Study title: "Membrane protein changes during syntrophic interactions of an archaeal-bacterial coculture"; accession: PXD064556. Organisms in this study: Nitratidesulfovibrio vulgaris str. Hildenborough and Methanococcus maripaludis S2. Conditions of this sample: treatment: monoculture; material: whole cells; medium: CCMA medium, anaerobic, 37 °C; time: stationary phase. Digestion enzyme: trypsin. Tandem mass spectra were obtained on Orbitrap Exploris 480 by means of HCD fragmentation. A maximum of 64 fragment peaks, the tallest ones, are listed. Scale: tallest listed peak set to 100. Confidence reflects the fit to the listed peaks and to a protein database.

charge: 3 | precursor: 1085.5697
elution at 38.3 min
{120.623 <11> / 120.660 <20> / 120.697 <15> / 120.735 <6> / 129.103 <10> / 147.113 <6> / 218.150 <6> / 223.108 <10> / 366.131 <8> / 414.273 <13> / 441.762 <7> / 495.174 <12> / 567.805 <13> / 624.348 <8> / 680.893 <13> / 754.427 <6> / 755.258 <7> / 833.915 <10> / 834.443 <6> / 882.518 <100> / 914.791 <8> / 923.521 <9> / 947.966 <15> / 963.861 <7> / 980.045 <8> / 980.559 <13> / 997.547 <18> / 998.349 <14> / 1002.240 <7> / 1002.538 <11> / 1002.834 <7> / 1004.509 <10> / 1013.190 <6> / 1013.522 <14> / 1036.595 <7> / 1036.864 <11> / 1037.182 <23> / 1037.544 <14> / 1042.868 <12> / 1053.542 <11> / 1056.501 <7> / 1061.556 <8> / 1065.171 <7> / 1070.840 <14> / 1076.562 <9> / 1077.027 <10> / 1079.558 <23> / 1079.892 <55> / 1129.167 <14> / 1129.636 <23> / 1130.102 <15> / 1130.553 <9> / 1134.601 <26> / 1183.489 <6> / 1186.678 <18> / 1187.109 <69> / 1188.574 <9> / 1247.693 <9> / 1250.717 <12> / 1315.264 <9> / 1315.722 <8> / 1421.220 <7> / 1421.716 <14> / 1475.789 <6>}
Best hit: SYDEMEKDGKILGTVIDILHDPGRSAPVAK
Chance of being right: 0.99
Mods: none
Molecular formula: C142H232N38O47S
Precursor error: +6.8 ppm
Matched intensity: 62%
Protein: Large ribosomal subunit protein uL2 (rpl2, Q6LX08)
Organism: Methanococcus maripaludis
Observed mass: 3253.687 Da
Fragment annotation: 129.103 (y1-H2O+), 147.113 (y1+), 218.150 (y2+), 223.108 (a2+), 366.131 (b3+), 414.273 (y4+), 441.762 (y9++), 495.174 (b4+), 567.805 (y11++), 624.348 (y12++), 680.893 (y13++), 755.258 (b6+), 833.915 (b15++), 882.518 (y9+), 923.521 (y18++), 947.966 (b17++), 963.861 (y27+++), 980.045 (y19++), 997.547 (y10+), 1004.509 (b18++), 1036.595 (y20++), 1079.558 (precursor-H2O+++), 1079.892 (precursor-NH3+++), 1129.167 (y22++), 1134.601 (y11+), 1183.489 (b10+), 1186.678 (y23++), 1187.109 (b21++), 1247.693 (y12+), 1250.717 (y24++), 1421.220 (b26++), 1421.716 (b26++ M+1), 1475.789 (y14+)